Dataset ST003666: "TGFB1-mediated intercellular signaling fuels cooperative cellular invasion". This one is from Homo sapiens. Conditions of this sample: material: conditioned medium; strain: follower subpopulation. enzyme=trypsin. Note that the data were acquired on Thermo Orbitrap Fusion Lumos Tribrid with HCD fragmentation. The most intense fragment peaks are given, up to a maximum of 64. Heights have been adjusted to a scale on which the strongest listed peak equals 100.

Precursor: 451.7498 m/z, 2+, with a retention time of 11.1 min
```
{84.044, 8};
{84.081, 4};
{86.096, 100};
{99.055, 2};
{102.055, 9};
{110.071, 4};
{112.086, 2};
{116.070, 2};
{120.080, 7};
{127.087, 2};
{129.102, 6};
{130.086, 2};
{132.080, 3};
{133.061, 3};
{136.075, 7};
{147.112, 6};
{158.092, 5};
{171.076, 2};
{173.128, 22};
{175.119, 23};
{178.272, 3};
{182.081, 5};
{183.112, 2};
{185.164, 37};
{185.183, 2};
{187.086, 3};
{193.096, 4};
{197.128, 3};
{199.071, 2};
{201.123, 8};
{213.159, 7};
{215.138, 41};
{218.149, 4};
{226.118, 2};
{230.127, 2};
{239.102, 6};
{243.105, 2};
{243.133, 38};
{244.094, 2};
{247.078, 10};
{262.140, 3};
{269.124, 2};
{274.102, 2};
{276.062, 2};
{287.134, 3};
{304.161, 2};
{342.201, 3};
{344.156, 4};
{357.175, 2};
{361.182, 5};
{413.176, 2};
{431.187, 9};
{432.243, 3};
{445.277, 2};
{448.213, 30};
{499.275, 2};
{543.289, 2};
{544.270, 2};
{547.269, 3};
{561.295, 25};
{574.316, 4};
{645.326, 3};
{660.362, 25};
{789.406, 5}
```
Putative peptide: LEVISGER
Confidence: highly likely
Other possibilities: LEVLSGER, less likely
Mass alone cannot separate the I and L versions.
Mods: none; Calculated monoisotopic mass: 901.4869 Da
Peak annotations, assuming the first:
  84.044 imm E-H2O
  86.096 imm L/I
  102.055 imm E
  112.086 imm R-NH3
  158.092 y1-NH3
  173.128 int(IS-CO)
  175.119 y1
  183.112 int(IS-H2O)
  185.164 int(VI-CO)
  201.123 int(IS)
  213.159 int(VI)
  215.138 a2
  243.133 b2
  274.102 int(SGE)
  287.134 y2-NH3
  304.161 y2
  342.201 b3
  344.156 y3-NH3
  361.182 y3
  431.187 y4-NH3
  448.213 y4
  543.289 y5-H2O
  544.270 y5-NH3
  561.295 y5
  660.362 y6
  789.406 y7